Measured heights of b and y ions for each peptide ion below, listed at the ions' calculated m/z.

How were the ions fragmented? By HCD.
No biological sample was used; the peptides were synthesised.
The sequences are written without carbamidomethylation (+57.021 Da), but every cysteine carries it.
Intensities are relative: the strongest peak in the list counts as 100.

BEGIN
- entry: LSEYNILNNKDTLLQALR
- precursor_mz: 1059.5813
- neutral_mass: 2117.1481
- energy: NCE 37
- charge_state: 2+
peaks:
<175.1190, 44> (y1);
<201.1234, 21> (b2);
<288.2030, 12> (y2);
<330.1660, 34> (b3);
<359.2401, 25> (y3);
<487.2987, 28> (y4);
<493.2293, 13> (b4);
<600.3828, 29> (y5);
<607.2722, 30> (b5);
<643.3647, 5> (y11^2);
<699.9068, 4> (y12^2);
<703.3515, 8> (b12^2);
<713.4669, 20> (y6);
<720.3563, 13> (b6);
<813.4703, 4> (y14^2);
<814.5145, 100> (y7);
<833.4404, 2> (b7);
<929.5414, 62> (y8);
<1057.6365, 28> (y9);
<1171.6793, 42> (y10);
<1285.7223, 74> (y11);
<1398.8064, 78> (y12);
<1511.8904, 14> (y13);
<1625.9333, 13> (y14)
END

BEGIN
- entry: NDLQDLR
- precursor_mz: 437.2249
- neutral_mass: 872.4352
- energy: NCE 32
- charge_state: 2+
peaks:
<175.1190, 17> (y1);
<230.0771, 36> (b2);
<288.2030, 100> (y2);
<322.6899, 1> (y5^2);
<343.1612, 10> (b3);
<403.2299, 29> (y3);
<531.2885, 62> (y4);
<644.3726, 54> (y5);
<759.3995, 20> (y6)
END

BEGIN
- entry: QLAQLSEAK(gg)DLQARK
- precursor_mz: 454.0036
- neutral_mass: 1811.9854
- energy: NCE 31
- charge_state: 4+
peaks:
<147.1128, 4> (y1);
<242.1499, 9> (b2);
<251.6584, 1> (y4^2);
<303.2139, 6> (y2);
<308.2005, 14> (y5^2);
<313.1870, 18> (b3);
<365.7140, 4> (y6^2);
<374.2510, 19> (y3);
<420.5616, 6> (y10^3);
<441.2456, 19> (b4);
<486.7829, 25> (y7^2);
<502.3096, 23> (y4);
<522.3015, 62> (y8^2);
<542.2933, 1> (b9^2);
<554.3297, 5> (b5);
<586.8228, 41> (y9^2);
<615.3937, 17> (y5);
<630.3387, 100> (y10^2);
<686.8808, 34> (y11^2);
<730.4206, 27> (y6);
<750.9101, 1> (y12^2);
<786.4286, 2> (y13^2);
<972.5585, 4> (y7);
<1043.5956, 4> (y8)
END

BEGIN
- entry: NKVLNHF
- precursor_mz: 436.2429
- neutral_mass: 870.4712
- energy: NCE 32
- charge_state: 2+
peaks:
<166.0863, 57> (y1);
<243.1452, 37> (b2);
<303.1452, 100> (y2);
<342.2136, 27> (b3);
<379.2214, 21> (y6^2);
<417.1881, 29> (y3);
<455.2976, 8> (b4);
<530.2722, 52> (y4);
<629.3406, 74> (y5)
END

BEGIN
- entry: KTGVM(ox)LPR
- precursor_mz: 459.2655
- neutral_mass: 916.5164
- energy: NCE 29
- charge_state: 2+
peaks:
<175.1190, 4> (y1);
<230.1499, 9> (b2);
<272.1717, 9> (y2);
<316.1834, 1> (y5^2);
<385.2558, 8> (y3);
<395.2180, 6> (y7^2);
<532.2912, 18> (y4);
<631.3596, 6> (y5);
<688.3810, 74> (y6);
<789.4287, 100> (y7)
END

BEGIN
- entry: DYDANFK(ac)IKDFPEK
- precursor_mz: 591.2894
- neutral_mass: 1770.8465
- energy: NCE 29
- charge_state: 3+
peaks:
<147.1128, 8> (y1);
<276.1554, 3> (y2);
<279.0975, 22> (b2);
<373.2082, 23> (y3);
<382.2029, 1> (y6^2);
<394.1245, 11> (b3);
<520.2766, 24> (y4);
<523.7977, 5> (y8^2);
<597.3319, 17> (y9^2);
<635.3035, 8> (y5);
<654.3533, 23> (y10^2);
<689.8719, 40> (y11^2);
<747.3854, 100> (y12^2);
<763.3985, 13> (y6);
<828.9171, 2> (y13^2);
<876.4825, 12> (y7);
<1046.5880, 9> (y8);
<1193.6565, 4> (y9)
END

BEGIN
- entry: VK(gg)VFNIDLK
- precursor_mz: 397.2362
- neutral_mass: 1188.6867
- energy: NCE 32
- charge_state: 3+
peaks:
<147.1128, 63> (y1);
<171.6104, 2> (b2^2);
<188.1155, 2> (y3^2);
<244.6576, 2> (y4^2);
<260.1969, 100> (y2);
<342.2136, 41> (b2);
<375.2238, 65> (y3);
<441.2820, 30> (b3);
<488.3079, 28> (y4);
<588.3504, 12> (b4);
<602.3508, 31> (y5);
<702.3933, 9> (b5);
<749.4192, 23> (y6);
<848.4876, 13> (y7)
END